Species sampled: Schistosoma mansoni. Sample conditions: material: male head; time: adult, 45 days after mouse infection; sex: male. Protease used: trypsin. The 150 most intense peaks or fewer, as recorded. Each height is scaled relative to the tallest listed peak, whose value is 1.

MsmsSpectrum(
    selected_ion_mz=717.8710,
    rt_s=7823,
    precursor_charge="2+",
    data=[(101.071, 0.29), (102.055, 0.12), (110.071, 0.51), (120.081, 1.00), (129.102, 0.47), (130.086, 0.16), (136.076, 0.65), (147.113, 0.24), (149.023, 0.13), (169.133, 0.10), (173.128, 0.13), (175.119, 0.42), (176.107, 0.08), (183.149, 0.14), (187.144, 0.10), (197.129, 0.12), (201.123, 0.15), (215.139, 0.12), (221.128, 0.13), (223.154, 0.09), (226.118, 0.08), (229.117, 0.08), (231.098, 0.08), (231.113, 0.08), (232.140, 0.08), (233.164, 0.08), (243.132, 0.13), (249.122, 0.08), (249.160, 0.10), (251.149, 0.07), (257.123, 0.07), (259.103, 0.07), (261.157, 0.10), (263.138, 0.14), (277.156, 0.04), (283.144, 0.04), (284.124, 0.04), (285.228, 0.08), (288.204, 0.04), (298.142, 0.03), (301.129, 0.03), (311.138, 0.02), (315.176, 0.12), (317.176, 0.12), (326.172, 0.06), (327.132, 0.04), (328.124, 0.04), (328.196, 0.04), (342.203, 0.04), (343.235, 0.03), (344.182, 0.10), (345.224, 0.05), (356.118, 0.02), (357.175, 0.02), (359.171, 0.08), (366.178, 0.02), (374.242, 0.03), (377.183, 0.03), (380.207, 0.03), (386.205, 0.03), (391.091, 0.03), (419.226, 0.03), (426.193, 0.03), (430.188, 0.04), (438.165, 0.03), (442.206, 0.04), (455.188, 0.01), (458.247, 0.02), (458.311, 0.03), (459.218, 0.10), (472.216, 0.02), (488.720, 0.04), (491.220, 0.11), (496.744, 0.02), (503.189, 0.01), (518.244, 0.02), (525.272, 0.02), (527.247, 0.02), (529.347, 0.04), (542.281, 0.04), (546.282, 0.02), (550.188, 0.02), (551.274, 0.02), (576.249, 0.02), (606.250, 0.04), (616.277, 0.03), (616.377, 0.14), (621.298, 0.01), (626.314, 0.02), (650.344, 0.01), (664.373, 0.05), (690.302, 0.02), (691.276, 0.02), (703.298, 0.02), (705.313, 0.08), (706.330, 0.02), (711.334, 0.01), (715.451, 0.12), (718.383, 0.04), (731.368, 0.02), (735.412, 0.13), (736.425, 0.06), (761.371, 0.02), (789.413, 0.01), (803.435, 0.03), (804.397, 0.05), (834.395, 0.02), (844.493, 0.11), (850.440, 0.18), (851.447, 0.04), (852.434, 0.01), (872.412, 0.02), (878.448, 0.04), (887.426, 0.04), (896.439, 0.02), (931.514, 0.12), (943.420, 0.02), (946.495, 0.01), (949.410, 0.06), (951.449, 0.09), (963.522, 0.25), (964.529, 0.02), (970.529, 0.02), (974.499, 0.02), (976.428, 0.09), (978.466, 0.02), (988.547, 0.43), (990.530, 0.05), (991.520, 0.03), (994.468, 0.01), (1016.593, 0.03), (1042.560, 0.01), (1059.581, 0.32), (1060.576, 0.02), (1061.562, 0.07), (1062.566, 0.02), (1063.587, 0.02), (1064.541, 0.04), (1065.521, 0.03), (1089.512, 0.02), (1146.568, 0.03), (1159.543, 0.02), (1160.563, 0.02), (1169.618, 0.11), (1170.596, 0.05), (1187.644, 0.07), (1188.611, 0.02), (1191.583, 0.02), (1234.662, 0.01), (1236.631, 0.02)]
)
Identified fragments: 175.119 (y1), 345.224 (y3), 664.373 (y6), 735.412 (y7), 850.440 (y8), 963.522 (y9), 259.103 (b3), 472.216 (b5), 328.196 (y3-NH3), 946.495 (y9-NH3), 356.118 (b4-NH3), 455.188 (b5-NH3), 120.081 (imm. F), 851.447 (y8 M+1), 964.529 (y9 M+1)
Candidate peptides:
* NGSNVLDAFTAAVR - confident, 99%
PTMs: none; Elemental formula: C61H99N19O21; Share of listed intensity explained: 19%; Cleavages seen: 7 of 13; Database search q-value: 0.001; From protein: Ras-related protein Rab-4A (c6680_g1_i1, A0A146MI69); Residues: 155-168; Precursor neutral mass: 1433.727 Da